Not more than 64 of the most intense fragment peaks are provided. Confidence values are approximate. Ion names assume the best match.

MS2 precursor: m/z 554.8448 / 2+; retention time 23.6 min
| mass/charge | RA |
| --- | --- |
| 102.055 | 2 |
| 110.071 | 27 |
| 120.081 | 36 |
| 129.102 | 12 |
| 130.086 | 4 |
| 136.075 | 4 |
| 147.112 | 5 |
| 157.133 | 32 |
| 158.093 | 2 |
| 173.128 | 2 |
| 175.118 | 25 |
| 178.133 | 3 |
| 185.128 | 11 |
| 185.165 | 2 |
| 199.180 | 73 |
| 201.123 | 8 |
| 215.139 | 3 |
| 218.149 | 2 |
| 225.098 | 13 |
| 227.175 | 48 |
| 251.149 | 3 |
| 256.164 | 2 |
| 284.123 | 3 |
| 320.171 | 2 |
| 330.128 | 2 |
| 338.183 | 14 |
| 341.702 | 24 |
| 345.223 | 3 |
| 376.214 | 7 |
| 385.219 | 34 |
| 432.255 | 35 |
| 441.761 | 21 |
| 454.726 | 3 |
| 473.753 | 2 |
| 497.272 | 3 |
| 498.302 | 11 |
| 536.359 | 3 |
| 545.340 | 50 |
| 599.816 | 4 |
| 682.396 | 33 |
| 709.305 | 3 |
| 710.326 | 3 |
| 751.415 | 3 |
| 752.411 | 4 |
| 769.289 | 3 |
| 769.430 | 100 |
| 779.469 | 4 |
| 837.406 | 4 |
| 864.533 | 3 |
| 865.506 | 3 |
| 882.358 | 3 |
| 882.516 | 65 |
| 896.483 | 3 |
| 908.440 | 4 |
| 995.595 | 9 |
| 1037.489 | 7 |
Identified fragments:
m/z 175.118: y1
m/z 345.223: y3
m/z 432.255: y4
m/z 545.340: y5
m/z 682.396: y6
m/z 341.702: y6(2+)
m/z 769.430: y7
m/z 385.219: y7(2+)
m/z 882.516: y8
m/z 441.761: y8(2+)
m/z 995.595: y9
m/z 498.302: y9(2+)
m/z 227.175: b2
m/z 158.093: y1-NH3
m/z 751.415: y7-H2O
m/z 376.214: y7-H2O(2+)
m/z 199.180: a2
m/z 173.128: int. IS-CO
m/z 201.123: int. IS
m/z 225.098: int. SH
m/z 251.149: int. HL
m/z 320.171: int. ISH-H2O
m/z 338.183: int. ISH
m/z 110.071: imm H
Shortlist:
1. LLISHLSGIR (prob. 99%)
Mods: none
Theoretical neutral mass: 1107.6764 Da
Matched intensity: 77%
Backbone bonds with an ion: 8 of 9
From protein: Serine beta-lactamase-like protein LACTB, mitochondrial (LACTB, P83111)
Location: 212-221
Species: Homo sapiens
Observed mass: 1107.675 Da

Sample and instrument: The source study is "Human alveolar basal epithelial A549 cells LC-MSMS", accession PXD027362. The sample analysed here came from Homo sapiens. enzyme=trypsin. Instrument and fragmentation method: Q Exactive HF, HCD.